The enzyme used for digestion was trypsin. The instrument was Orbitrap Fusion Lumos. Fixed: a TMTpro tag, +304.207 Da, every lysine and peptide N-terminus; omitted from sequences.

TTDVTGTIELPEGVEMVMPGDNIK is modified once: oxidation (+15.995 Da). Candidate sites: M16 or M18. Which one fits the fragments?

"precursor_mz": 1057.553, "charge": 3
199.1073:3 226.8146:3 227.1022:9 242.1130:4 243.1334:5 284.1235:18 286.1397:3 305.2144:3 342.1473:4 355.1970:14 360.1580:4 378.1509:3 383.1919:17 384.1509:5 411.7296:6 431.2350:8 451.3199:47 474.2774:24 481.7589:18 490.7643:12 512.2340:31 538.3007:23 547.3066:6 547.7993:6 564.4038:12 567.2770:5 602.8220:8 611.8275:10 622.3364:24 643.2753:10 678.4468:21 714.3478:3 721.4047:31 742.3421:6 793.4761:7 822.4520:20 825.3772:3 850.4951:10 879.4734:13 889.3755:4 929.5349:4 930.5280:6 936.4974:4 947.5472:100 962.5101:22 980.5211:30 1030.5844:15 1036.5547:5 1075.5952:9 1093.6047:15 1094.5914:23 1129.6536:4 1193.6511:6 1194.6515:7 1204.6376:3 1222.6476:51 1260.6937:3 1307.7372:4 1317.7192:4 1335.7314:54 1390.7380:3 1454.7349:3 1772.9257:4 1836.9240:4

It sits on M18: TTDVTGTIELPEGVEMVM[+15.9949]PGDNIK. Ion evidence (y7(2+) at 547.7993, y7 at 1094.5914 and y8 at 1193.6511) fits M18, not M16.

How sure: 99%
Fragment ions: int PE-CO = 199.1073; int PE = 227.1022; int IE = 243.1334; int PEG = 284.1235; int EGV = 286.1397; intact tag = 305.2144; int VEM-H2O = 342.1473; int VEM = 360.1580; int MVM[+15.9949] = 378.1509; int PEGV = 383.1919; int PGDN = 384.1509; y1 = 451.3199; y6(2+) = 474.2774; int PEGVE = 512.2340; y7(2+) = 547.7993; y2 = 564.4038; b3 = 622.3364; int PEGVEM = 643.2753; y3 = 678.4468; b4 = 721.4047; y4 = 793.4761; b5 = 822.4520; y5 = 850.4951; b6 = 879.4734; y6-H2O = 929.5349; y6-NH3 = 930.5280; y6 = 947.5472; b7-H2O = 962.5101; b7 = 980.5211; y7-CH4SO = 1030.5844; b8-H2O = 1075.5952; b8 = 1093.6047; y7 = 1094.5914; y8-CH4SO = 1129.6536; y8 = 1193.6511; a9 = 1194.6515; b9-H2O = 1204.6376; b9 = 1222.6476; y9-CH4SO = 1260.6937; a10 = 1307.7372; b10-H2O = 1317.7192; b10 = 1335.7314